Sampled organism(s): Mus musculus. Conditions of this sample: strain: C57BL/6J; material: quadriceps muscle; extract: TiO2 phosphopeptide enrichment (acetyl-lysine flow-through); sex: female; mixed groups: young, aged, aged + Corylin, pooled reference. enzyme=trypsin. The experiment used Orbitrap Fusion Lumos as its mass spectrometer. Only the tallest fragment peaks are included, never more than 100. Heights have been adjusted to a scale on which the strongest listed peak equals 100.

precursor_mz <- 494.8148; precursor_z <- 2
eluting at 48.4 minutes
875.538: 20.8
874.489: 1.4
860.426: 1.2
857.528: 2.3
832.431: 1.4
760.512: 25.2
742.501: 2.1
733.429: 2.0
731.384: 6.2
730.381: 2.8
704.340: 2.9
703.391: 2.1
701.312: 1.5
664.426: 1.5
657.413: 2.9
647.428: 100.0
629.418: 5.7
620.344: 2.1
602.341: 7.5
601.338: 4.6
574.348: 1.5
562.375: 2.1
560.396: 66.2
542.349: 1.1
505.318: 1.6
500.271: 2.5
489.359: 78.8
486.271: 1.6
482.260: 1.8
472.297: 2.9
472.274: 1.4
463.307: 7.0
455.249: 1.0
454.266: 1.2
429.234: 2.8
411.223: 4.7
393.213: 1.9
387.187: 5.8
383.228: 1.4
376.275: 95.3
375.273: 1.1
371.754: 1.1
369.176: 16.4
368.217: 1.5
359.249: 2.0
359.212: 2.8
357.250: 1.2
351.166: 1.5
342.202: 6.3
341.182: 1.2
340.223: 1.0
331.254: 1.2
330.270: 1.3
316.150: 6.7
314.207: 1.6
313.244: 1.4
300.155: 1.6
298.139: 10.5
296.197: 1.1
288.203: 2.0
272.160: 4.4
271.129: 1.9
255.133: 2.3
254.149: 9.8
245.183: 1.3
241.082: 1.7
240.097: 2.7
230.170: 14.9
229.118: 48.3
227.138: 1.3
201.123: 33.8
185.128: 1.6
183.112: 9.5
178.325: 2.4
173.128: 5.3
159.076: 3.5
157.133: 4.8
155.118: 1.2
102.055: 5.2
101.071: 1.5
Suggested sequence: IDLSAIK[+229.1629], 90% / LDISAIK[+229.1629], 10%
Leucine and isoleucine cannot be told apart here.
PTMs: a TMT 6/10/11-plex tag on K7; Molecular formula: C42[13C]4H82N9[15N]O13; Precursor mass error: -1.7 ppm; Share of listed intensity explained: 81%; Measured neutral mass: 987.615 Da; Order taken from the database: none
Fragment annotation (top candidate):
- y(1), 376.275
- y(2), 489.359
- y(3), 560.396
- y(4), 647.428
- y(5), 760.512
- y(6), 875.538
- b(2), 229.118
- b(3), 342.202
- b(4), 429.234
- b(5), 500.271
- y(1)-NH3, 359.249
- y(4)-H2O, 629.418
- y(5)-H2O, 742.501
- y(5)-H2O++, 371.754
- y(6)-H2O, 857.528
- b(4)-H2O, 411.223
- b(5)-H2O, 482.260
- a(2), 201.123
- a(3), 314.207
- a(5), 472.274
- int AI-CO, 157.133
- int SA, 159.076
- int AI, 185.128
- int LSA-H2O, 254.149
- int LSA, 272.160
- int DLS-H2O, 298.139
- int DLS, 316.150
- int DLSA, 387.187
- whole tag, 230.170